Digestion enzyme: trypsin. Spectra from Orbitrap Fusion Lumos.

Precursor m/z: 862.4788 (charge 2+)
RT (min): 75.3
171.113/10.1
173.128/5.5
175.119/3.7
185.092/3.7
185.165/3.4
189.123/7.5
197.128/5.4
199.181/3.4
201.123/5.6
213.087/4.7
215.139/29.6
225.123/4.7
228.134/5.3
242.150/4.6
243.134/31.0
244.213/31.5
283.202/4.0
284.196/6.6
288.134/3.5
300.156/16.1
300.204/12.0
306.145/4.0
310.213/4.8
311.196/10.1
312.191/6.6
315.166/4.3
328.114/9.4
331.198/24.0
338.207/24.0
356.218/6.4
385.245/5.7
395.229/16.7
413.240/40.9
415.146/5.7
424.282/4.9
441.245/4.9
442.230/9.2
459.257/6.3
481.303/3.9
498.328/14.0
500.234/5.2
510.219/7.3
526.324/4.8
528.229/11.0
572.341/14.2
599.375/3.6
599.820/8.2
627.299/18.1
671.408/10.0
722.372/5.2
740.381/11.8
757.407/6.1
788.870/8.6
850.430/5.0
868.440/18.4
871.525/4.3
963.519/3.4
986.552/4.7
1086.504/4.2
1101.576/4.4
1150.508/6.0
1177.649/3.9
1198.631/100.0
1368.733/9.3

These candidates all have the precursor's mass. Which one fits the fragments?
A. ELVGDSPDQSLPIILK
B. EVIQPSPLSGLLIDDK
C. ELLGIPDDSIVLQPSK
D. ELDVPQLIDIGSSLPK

ELLGIPDDSIVLQPSK, candidate C.

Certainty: 0.99
Matched peaks:
  171.113 internal LG
  173.128 internal SI-CO
  185.092 internal PS
  201.123 internal SI
  213.087 internal PD
  215.139 a(2)
  225.123 b(2)-H2O
  242.150 internal LQ
  243.134 b(2)
  284.196 internal LLG
  328.114 internal PDD
  331.198 y(3)
  338.207 b(3)-H2O
  356.218 b(3)
  385.245 a(4)
  395.229 b(4)-H2O
  413.240 b(4)
  415.146 internal PDDS
  441.245 y(4)-H2O
  442.230 y(4)-NH3
  459.257 y(4)
  498.328 a(5)
  526.324 b(5)
  528.229 internal PDDSI
  572.341 y(5)
  599.820 y(11)++
  627.299 internal PDDSIV
  671.408 y(6)
  871.525 y(8)
  986.552 y(9)
  1101.576 y(10)
  1198.631 y(11)
  1368.733 y(13)